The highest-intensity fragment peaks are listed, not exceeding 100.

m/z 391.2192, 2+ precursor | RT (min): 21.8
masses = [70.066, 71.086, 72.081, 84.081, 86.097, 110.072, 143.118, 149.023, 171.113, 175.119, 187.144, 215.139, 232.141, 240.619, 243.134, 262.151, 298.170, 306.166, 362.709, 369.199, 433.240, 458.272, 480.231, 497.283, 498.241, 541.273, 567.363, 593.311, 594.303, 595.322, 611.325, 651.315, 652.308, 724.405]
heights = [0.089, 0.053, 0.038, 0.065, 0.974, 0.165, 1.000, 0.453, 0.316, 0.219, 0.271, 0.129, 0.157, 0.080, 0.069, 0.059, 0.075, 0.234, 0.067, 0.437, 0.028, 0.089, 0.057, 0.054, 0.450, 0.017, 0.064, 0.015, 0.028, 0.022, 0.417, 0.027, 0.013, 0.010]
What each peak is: y1 at 175.119; y2 at 232.141; y3 at 369.199; y4 at 498.241; y5 at 611.325; y5^2 at 306.166; y6 at 724.405; y6^2 at 362.709; b2 at 171.113; y4-H2O at 480.231; y4-H2O^2 at 240.619; y5-H2O at 593.311; y5-NH3 at 594.303; a2 at 143.118; internal-LE-CO at 215.139; internal-LE at 243.134; L/I immonium at 86.097; H immonium at 110.072
Sequence: GLLEHGR [99%]
Modifications: none | Formula: C33H56N12O10 | Theoretical neutral mass: 780.4242 Da | Error: -0.5 ppm | Explained intensity: 77% | Protein match: Nuclear receptor corepressor 2 (Ncor2, Q9WU42) | Observed mass: 780.424 Da | Residues the ladder does not order: none

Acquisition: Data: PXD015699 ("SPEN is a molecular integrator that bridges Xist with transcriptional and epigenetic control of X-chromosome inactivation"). The sample was obtained from Mus musculus. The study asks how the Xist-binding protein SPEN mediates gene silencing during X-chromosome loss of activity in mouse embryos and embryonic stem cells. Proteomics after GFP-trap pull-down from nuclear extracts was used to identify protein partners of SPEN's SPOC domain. Conditions of this sample: material: nuclear extract; extract: GFP-trap immunoprecipitate. The digest was prepared with trypsin. Instrument: Q Exactive HF-X; fragmentation: HCD.